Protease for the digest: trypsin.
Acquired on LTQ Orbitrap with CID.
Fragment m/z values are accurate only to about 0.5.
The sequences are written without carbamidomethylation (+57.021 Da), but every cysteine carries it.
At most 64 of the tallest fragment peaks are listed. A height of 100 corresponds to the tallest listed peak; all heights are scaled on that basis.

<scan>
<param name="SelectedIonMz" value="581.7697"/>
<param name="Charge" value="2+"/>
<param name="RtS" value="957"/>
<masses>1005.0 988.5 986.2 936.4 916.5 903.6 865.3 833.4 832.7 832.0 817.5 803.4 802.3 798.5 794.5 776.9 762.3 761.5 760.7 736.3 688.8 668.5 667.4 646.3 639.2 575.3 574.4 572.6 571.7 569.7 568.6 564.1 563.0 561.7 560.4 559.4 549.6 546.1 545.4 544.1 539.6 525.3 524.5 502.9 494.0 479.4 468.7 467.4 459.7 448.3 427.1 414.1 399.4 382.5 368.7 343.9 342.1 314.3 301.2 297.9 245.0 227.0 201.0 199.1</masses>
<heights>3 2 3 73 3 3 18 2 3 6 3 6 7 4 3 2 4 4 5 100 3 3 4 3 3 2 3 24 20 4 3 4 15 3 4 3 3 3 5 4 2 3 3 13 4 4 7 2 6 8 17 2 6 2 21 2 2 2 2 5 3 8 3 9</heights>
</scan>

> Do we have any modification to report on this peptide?
None.

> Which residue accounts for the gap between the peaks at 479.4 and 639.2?
The spacing comes out at 159.8. That corresponds to cysteine (C) with carbamidomethylation, residue mass 160.0.

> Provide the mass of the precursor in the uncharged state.
First m/z − 1.00728, then × 2: 1161.525 Da.

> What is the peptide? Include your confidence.
- IIAEPCSCGR, probability 99%

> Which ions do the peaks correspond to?
479.4: y_4
639.2: y_5
736.3: y_6
368.7: y_6 2+
865.3: y_7
936.4: y_8
227.0: b_2
427.1: b_4
988.5: b_9
199.1: a_2
572.6: precursor-H2O 2+

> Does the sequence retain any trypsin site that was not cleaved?
Missed cleavages: none.

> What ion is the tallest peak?
The annotation at m/z 736.3 is y_6, which stands for the last 6 residues (PCSCGR), charge 1+.

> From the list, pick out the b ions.
b2, b4 and b9.